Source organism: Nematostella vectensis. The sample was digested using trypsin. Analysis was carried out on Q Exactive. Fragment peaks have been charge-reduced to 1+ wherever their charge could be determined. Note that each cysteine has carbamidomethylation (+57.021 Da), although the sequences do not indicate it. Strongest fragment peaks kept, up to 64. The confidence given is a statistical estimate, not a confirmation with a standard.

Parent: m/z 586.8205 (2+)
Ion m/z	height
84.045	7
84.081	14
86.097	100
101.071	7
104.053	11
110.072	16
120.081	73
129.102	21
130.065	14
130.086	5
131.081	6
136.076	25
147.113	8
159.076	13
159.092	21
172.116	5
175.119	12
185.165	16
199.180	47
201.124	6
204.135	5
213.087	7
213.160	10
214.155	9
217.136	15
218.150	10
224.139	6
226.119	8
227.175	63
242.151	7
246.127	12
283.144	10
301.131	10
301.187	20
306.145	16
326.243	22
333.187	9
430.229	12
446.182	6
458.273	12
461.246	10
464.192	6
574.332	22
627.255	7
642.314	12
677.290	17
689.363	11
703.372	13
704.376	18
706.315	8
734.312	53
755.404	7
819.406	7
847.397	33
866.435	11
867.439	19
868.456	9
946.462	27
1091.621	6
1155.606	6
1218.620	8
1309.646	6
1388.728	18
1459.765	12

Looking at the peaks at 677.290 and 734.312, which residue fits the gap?
Peak-to-peak difference 57.022; matches glycine (G), residue mass 57.021.

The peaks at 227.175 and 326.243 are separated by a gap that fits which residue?
Between the peaks lies a gap of 99.068, matching valine (V), for which the residue mass is 99.068.

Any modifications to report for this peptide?
No, there is none to report.

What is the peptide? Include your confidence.
ILVLGPCESGK
Estimated probability: 0.99

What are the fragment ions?
E-H2O immonium: 84.045
K-NH3 immonium: 84.081
L/I immonium: 86.097
y1-H2O: 129.102
y1-NH3: 130.086
y1: 147.113
a2: 199.180
y2: 204.135
b2: 227.175
b3: 326.243
y6: 677.290
y7: 734.312
y8: 847.397
y9: 946.462

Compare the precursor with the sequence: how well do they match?
Since the calculated m/z is 586.8208, the error works out to -0.6 ppm.